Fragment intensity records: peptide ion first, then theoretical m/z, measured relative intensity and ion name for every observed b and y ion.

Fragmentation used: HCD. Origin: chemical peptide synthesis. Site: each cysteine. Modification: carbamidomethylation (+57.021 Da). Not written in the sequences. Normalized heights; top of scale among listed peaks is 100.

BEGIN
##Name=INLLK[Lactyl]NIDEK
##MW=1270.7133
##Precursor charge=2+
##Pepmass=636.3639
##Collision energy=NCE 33
mz	Relative intensity	label
147.113	27.3	y1
228.134	100.0	b2
276.155	19.4	y2
341.218	38.7	b3
391.182	17.8	y3
454.302	2.7	b4
466.258	4.4	y7^2
504.266	11.3	y4
522.800	2.0	y8^2
618.309	36.2	y5
654.419	4.2	b5
818.425	70.4	y6
931.509	57.5	y7
1044.594	38.8	y8
1158.636	23.6	y9
END

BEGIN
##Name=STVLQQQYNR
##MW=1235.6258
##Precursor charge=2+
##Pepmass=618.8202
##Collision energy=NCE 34
mz	Relative intensity	label
175.119	10.2	y1
189.087	22.9	b2
288.155	27.1	b3
289.162	14.2	y2
354.675	0.6	y5^2
401.239	8.3	b4
418.704	2.9	y6^2
452.225	20.3	y3
475.246	3.5	y7^2
529.298	1.5	b5
580.284	27.6	y4
657.357	1.0	b6
708.342	70.5	y5
785.415	0.7	b7
836.401	100.0	y6
949.485	93.0	y7
1048.553	26.8	y8
END

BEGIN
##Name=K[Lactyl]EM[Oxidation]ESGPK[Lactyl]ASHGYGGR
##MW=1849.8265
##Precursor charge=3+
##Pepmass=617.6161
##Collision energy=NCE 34
mz	Relative intensity	label
175.119	31.2	y1
232.140	6.5	y2
289.162	22.5	y3
323.656	21.3	y6^2
330.166	65.4	b2
367.172	11.7	y7^2
402.691	8.0	y8^2
452.225	26.6	y4
477.201	20.8	b3
502.749	7.2	y9^2
509.247	92.8	y5
524.237	4.2	b8^2
551.275	73.8	y10^2
579.786	87.2	y11^2
606.244	5.2	b4
623.302	100.0	y12^2
646.306	52.5	y6
687.823	37.7	y13^2
693.276	4.3	b5
733.338	88.4	y7
750.297	5.6	b6
761.341	49.7	y14^2
804.375	93.0	y8
825.862	14.8	y15^2
847.350	8.5	b7
1004.491	17.8	y9
1101.544	30.8	y10
1158.565	34.7	y11
1245.597	29.6	y12
1374.640	7.0	y13
END